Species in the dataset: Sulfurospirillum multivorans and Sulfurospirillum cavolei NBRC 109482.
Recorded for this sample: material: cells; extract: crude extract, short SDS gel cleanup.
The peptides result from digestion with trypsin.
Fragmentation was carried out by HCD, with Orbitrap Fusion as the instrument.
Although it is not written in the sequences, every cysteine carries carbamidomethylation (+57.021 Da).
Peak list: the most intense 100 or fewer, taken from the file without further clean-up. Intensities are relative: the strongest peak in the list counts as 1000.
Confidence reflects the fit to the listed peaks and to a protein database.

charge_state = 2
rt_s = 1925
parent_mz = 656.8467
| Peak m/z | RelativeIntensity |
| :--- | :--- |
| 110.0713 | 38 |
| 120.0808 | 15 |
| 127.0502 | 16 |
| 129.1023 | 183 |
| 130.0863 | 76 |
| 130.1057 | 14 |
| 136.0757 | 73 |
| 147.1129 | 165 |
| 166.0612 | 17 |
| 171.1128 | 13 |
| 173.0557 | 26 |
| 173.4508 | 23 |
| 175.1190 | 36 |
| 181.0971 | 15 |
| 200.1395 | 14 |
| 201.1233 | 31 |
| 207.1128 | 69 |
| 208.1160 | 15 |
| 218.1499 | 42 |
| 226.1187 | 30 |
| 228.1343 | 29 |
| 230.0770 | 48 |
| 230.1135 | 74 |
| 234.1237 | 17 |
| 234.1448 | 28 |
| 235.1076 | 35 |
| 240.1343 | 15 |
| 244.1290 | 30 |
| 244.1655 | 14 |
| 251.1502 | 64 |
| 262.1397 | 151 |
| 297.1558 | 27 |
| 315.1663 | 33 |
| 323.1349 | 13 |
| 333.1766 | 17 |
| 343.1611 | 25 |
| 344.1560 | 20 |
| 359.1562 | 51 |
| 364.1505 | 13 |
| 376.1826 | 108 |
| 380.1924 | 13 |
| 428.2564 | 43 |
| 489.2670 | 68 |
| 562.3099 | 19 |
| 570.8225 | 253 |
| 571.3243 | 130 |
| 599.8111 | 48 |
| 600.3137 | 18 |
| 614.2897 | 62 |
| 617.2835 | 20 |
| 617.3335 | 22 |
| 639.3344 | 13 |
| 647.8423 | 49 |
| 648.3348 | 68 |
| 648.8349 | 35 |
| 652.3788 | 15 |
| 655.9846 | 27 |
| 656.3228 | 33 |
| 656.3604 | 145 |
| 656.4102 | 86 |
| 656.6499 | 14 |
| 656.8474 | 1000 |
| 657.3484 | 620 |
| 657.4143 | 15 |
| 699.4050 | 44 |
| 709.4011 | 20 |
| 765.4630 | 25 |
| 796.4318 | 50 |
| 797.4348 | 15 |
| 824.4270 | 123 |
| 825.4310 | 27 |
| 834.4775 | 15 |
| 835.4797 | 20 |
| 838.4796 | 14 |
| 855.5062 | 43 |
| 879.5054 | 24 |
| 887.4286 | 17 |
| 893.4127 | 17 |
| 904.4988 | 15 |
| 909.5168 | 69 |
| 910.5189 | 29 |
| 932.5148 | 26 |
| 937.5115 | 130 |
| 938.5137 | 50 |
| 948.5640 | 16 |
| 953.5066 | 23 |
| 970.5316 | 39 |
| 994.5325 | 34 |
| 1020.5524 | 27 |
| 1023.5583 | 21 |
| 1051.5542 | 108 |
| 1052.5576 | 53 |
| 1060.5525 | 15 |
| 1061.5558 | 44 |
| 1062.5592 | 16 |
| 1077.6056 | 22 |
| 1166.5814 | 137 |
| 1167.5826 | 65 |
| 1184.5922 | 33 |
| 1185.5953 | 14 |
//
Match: GDGLDRPILNDK
Confidence: 0.99
PTMs: none
Chemical formula: C55H93N17O20
Precursor error: +0.4 ppm
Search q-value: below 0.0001
Precursor neutral mass: 1311.679 Da
Order not fixed by the main ion series: G1-D2, P7-I8
Peak labels: parent^2+ = 656.8474, parent^2+ M+1 = 657.3484, y(10)^2+ = 570.8225, y(1)-H2O = 129.1023, y(1) = 147.1129, y(2) = 262.1397, b(11) = 1166.5814, y(10)^2+ M+1 = 571.3243, b(9) = 937.5115, b(8) = 824.4270, b(10) = 1051.5542, y(3) = 376.1826, y(1)-NH3 = 130.0863, a(9) = 909.5168, parent-NH3^2+ = 648.3348, y(4) = 489.2670, b(11) M+1 = 1167.5826, b(6) = 614.2897, b(10) M+1 = 1052.5576, y(3)-NH3 = 359.1562, b(9) M+1 = 938.5137, a(8) = 796.4318, parent-H2O^2+ = 647.8423, b(3) = 230.0770, y(6) = 699.4050, y(7) = 855.5062, y(7)^2+ = 428.2564, y(8) = 970.5316, parent-NH3^2+ M+1 = 648.8349, a(4) = 315.1663, y(2)-H2O = 244.1290, a(9) M+1 = 910.5189, internal LN = 228.1343, b(8) M+1 = 825.4310, b(2) = 173.0557, b(4) = 343.1611, y(8)-NH3 = 953.5066, a(10) = 1023.5583, y(10)-NH3^2+ = 562.3099, a(8) M+1 = 797.4348, internal LN-CO = 200.1395, y(1)-H2O M+1 = 130.1057, y(7)-NH3 = 838.4796, internal GL = 171.1128